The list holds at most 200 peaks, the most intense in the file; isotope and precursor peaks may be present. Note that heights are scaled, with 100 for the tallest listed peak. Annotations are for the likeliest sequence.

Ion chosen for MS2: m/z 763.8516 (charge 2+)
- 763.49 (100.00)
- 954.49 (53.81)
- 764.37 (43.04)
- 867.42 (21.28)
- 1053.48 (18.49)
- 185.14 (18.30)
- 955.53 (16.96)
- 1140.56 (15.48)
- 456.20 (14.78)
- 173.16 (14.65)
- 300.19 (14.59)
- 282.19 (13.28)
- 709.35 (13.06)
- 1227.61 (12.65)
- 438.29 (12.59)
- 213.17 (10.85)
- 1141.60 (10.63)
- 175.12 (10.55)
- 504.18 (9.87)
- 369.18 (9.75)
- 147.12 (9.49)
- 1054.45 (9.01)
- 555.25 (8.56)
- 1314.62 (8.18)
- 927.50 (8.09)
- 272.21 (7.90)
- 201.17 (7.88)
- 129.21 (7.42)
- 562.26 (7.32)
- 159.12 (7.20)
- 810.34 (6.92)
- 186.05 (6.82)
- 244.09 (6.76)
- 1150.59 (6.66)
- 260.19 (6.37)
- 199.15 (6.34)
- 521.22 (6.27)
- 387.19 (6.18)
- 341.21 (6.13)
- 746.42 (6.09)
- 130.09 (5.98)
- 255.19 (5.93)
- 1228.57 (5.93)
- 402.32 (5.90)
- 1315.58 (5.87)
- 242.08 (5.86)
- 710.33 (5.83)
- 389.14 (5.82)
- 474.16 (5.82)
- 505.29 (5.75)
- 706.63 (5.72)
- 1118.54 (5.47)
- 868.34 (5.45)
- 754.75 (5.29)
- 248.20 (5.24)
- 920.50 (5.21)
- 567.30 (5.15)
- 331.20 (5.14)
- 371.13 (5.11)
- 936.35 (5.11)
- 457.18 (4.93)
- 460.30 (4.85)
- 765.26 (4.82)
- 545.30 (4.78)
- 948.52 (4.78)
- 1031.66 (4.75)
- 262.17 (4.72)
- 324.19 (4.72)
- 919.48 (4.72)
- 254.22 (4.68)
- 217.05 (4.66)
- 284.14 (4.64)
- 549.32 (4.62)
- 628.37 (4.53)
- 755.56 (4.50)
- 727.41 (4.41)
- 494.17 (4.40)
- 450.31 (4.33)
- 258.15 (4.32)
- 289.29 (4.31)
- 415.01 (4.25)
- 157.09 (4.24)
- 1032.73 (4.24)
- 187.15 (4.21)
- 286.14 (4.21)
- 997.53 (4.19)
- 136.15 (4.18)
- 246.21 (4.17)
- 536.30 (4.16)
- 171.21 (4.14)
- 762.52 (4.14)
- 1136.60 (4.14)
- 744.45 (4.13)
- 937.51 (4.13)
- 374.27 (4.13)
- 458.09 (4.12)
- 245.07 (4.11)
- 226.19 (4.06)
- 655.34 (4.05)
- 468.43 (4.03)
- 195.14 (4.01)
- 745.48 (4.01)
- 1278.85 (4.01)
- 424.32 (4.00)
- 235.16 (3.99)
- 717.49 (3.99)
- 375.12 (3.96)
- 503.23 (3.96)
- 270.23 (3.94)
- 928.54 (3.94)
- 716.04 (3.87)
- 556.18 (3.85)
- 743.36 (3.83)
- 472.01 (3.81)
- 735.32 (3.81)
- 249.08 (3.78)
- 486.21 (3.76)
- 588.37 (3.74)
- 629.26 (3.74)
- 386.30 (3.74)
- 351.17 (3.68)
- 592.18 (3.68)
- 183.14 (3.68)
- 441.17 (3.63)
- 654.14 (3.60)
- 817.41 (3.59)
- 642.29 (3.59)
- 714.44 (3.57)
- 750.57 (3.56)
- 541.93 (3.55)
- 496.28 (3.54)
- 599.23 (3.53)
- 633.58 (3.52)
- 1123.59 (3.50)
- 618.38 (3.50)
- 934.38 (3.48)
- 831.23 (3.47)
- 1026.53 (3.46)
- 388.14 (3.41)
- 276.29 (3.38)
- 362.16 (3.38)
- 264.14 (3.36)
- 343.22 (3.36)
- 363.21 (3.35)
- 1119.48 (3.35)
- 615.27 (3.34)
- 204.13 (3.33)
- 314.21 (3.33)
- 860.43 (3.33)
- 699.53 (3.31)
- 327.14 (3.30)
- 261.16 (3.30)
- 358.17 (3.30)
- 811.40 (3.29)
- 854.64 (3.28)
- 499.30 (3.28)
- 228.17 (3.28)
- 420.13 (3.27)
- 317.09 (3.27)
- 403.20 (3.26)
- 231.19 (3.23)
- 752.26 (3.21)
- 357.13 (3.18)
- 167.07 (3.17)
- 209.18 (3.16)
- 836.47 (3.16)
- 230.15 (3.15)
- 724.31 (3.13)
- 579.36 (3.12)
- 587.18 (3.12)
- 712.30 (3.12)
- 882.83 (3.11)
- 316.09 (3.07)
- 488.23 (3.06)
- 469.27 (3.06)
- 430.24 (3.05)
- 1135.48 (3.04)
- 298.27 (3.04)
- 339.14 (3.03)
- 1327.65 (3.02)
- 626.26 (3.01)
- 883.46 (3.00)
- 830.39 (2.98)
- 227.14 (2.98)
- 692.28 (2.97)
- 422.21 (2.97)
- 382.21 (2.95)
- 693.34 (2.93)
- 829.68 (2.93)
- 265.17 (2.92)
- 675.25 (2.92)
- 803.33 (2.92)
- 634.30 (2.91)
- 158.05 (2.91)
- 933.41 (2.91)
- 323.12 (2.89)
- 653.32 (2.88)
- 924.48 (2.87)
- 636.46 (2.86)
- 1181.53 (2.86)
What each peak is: 175.12 is y1+, 289.29 is y3+, 402.32 is y4+, 505.29 is y5+, 562.26 is y6+, 709.35 is y7+, 810.34 is y8+, 867.42 is y9+, 954.49 is y10+, 1053.48 is y11+, 1140.56 is y12+, 1227.61 is y13+, 1314.62 is y14+, 213.17 is b2+, 300.19 is b3+, 387.19 is b4+, 474.16 is b5+, 157.09 is y1-H2O+, 488.23 is y5-NH3+, 195.14 is b2-H2O+, 282.19 is b3-H2O+, 369.18 is b4-H2O+, 456.20 is b5-H2O+, 555.25 is b6-H2O+, 642.29 is b7-H2O+, 185.14 is a2+, 754.75 is prec-H2O++, 457.18 is b5-H2O+ isotope, 556.18 is b6-H2O+ isotope, 710.33 is y7+ isotope, 811.40 is y8+ isotope, 868.34 is y9+ isotope, 955.53 is y10+ isotope, 1054.45 is y11+ isotope, 1141.60 is y12+ isotope, 1228.57 is y13+ isotope, 1315.58 is y14+ isotope
Likeliest peptide: DPSSSVSGTFGCLGGR
Match confidence: firm, 99%
Other possibilities: none found
Mods: none | Calculated monoisotopic mass: 1525.6831 Da | Matched intensity: 31% | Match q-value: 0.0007 | Protein: Netrin receptor UNC5B (Unc5b, Q8K1S3) | Position in protein: 540-555 | Protein's organism: Mus musculus | Order not fixed by the main ion series: D1-P2

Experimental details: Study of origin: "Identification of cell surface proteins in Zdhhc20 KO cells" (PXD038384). The sample originates from Mus musculus. Experimental condition: material: pancreatic cancer cells; genotype: wild type (parental); extract: cell surface biotinylation enrichment. The digest was prepared with trypsin. Instrument: Orbitrap Fusion Lumos, HCD. Low-resolution MS/MS; allow 0.5 m/z on fragment masses.